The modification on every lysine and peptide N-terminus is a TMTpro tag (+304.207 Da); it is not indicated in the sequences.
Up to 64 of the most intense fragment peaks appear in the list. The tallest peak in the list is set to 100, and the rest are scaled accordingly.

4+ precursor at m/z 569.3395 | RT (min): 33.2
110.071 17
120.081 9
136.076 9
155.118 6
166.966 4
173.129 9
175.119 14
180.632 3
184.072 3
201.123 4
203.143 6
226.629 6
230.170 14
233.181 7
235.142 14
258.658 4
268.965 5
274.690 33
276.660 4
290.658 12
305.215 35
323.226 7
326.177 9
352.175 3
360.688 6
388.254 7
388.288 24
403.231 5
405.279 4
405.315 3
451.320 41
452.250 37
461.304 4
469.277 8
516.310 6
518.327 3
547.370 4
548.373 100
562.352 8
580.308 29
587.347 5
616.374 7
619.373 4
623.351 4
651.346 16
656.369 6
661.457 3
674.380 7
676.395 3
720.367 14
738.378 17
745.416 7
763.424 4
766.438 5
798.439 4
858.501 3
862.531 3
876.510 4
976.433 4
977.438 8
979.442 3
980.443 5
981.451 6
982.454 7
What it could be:
#1 M[Oxidation]QASIEKGGSLPK (99%)
PTMs: oxidation on M1; Formula: C81[13C]21H175N19[15N]6O29S; Mass error: +2.4 ppm; Share of listed intensity explained: 57%; Bonds covered: 8 of 12; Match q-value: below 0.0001; Protein: Nucleophosmin (NPM1, P06748); Precursor neutral mass: 2273.329 Da
Identified fragments: 548.373 (y(2)), 451.320 (y(1)), 452.250 (b(1)), 305.215 (intact tag), 274.690 (y(2) 2+), 580.308 (b(2)), 738.378 (b(4)), 651.346 (b(3)), 720.367 (b(4)-H2O), 173.129 (int(SI-CO)), 562.352 (int(EK)), 674.380 (b(4)-CH4SO), 516.310 (b(2)-CH4SO), 587.347 (b(3)-CH4SO), 798.439 (b(10)-H2O 2+), 619.373 (int(EKG)), 201.123 (int(SI)), 623.351 (a(3)), 661.457 (y(3)), 676.395 (int(EKGG)), 862.531 (y(6))

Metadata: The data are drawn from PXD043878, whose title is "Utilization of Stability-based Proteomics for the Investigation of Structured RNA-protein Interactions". The sample is from Homo sapiens. Sample conditions: strain: LNCaP; material: nuclear lysate. The digest was prepared with trypsin. Precursors were fragmented using HCD; instrument: Orbitrap Exploris 480.